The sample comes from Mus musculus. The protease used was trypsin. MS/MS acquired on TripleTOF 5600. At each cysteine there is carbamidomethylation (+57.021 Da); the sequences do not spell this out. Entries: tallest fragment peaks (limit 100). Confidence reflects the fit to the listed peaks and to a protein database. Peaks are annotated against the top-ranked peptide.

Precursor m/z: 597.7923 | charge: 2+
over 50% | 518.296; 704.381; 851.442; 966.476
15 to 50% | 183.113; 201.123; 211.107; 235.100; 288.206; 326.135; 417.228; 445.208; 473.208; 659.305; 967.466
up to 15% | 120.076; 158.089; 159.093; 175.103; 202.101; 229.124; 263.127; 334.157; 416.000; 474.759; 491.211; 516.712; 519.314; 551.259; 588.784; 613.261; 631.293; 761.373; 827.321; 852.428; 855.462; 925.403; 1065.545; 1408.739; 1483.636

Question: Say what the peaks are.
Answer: 288.21 y(2) +LR | 518.30 y(4) +TE | 704.38 y(5) +W | 851.44 y(6) +F | 966.48 y(7) +D | 1065.55 y(8) +V | 229.12 b(2) +EV | 491.21 b(4) +DF | 417.23 y(6)-18^2 | 211.11 b(2)-18 | 326.14 b(3)-18 | 473.21 b(4)-18 | 201.12 a(2) | 588.78 precursor-18^2 | 334.16 internal FW | 159.09 imm(W)

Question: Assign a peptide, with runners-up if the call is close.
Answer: EVDFWTELR
How sure: very high, 99%
Close rivals: none

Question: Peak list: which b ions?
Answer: b2 and b4.

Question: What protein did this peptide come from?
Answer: Liver carboxylesterase 1 (Ces1, Q8VCC2), residues 541 to 549.